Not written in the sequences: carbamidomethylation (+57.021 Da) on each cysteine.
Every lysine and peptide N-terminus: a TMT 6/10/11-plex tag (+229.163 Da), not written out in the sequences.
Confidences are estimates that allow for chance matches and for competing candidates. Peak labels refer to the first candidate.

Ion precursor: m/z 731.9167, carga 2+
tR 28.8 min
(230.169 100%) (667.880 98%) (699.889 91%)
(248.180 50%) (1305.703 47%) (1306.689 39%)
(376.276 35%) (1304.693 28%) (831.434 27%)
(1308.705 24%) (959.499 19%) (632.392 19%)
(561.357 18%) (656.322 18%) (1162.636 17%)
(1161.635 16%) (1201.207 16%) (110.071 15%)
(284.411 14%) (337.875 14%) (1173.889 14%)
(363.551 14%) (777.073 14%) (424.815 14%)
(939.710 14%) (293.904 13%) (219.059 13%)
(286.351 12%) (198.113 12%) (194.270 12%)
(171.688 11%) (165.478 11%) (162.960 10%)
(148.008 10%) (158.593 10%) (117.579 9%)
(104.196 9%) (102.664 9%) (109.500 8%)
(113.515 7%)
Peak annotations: 230.17 -> intact tag, 376.28 -> y1, 561.36 -> y3, 632.39 -> y4, 831.43 -> b7, 959.50 -> b9, 1162.64 -> y10
Proposed peptide: AGSLGSEAGQK - good
Modified residues: only the fixed ones
Monoisotopic mass: 1461.8193 Da
Cleavages seen: 5 of 10
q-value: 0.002
Protein: NHERF family PDZ scaffold protein 2 (NHERF2, A0ABI7W9G7)
Organism: Felis catus
Precursor neutral mass: 1461.819 Da

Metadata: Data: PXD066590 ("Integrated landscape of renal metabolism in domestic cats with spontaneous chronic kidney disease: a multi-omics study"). Species of origin: Felis catus. Conditions of this sample: material: kidney cortex. Enzyme: trypsin. The data come from Orbitrap Fusion Lumos.